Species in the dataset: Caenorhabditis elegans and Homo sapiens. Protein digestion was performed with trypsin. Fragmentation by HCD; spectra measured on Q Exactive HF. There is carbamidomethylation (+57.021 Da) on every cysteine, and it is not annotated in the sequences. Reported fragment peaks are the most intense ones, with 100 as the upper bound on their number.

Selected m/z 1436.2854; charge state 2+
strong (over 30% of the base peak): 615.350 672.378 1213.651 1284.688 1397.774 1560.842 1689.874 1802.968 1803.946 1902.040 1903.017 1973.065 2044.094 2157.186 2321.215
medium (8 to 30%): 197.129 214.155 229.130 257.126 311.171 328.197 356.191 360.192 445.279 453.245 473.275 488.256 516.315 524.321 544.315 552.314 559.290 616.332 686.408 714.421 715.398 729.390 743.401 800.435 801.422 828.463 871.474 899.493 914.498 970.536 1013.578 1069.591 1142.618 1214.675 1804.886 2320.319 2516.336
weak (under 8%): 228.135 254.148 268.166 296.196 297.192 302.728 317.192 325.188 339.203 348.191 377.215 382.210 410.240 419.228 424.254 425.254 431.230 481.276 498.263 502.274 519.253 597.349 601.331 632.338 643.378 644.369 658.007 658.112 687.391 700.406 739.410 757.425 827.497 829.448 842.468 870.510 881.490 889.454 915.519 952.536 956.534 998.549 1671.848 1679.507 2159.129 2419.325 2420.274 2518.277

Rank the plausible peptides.
VGAGAPVYLAAVLEYLAAEVLELAGNAAR
How sure: near certain

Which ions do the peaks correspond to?
197.129 [internal PV], 228.135 [b3], 229.130 [y2-NH3], 257.126 [internal NAA], 268.166 [internal APV], 317.192 [y3], 325.188 [internal GAPV], 328.197 [a5], 348.191 [internal YLA], 356.191 [b5], 360.192 [internal PVY], 419.228 [internal YLAA], 431.230 [y4], 453.245 [b6], 473.275 [internal PVYL], 488.256 [y5], 524.321 [a7], 544.315 [internal PVYLA], 552.314 [b7], 559.290 [y6], 615.350 [internal PVYLAA], 672.378 [y7], 801.422 [y8], 828.463 [b9], 881.490 [b10-H2O], 899.493 [b10], 914.498 [y9], 952.536 [b11-H2O], 970.536 [b11], 1013.578 [y10], 1069.591 [b12], 1142.618 [y11], 1213.651 [y12], 1284.688 [y13], 1397.774 [y14], 1560.842 [y15], 1671.848 [y16-H2O], 1689.874 [y16], 1802.968 [y17], 1902.040 [y18], 1973.065 [y19], 2044.094 [y20], 2157.186 [y21], 2419.325 [y23], 2516.336 [y24]

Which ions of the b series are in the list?
b3, b5, b6, b7, b9, b10, b11 and b12.

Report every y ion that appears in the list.
y3, y4, y5, y6, y7, y8, y9, y10, y11, y12, y13, y14, y15, y16, y17, y18, y19, y20, y21, y23 and y24.

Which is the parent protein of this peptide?
Histone H2A (his-3, P09588, Caenorhabditis elegans), residues 45 to 73; it is shared, with other genes numbering 2.